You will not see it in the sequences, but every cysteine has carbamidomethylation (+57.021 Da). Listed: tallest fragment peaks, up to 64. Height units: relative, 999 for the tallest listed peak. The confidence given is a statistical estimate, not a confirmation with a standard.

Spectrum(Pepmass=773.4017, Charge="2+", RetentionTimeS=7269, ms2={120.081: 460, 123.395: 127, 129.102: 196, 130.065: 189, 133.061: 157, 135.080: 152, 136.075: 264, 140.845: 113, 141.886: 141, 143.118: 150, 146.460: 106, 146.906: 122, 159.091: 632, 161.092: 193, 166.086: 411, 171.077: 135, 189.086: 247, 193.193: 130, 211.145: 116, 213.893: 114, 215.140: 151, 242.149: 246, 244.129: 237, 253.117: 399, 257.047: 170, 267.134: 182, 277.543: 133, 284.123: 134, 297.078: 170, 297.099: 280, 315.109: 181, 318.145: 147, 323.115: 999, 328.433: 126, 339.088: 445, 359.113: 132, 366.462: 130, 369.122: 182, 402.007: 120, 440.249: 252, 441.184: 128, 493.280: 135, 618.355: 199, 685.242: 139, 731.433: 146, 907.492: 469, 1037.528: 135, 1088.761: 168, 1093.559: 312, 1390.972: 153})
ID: KDPVPDLAAWVTSF
Reliability: 80%
Fragment matches: immonium W 159.091 | b_9 907.492 | immonium F 120.081 | y_1 166.086 | y_2 253.117 | b_10 1093.559 | b_4 440.249 | b_2 244.129

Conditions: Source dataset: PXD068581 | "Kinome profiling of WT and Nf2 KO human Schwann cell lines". This one is from Homo sapiens. Sample conditions: strain: hTERT ipn02.3 2lambda Schwann cell line; material: cultured Schwann cells; genotype: NF2 knockout; clone: NF2 knockout clone 3; medium: DMEM with 10% fetal bovine serum; extract: multiplexed kinase inhibitor bead (MIB) enrichment. Enzyme: trypsin. The peptide ions were fragmented by HCD; the mass spectrometer was Q Exactive HF.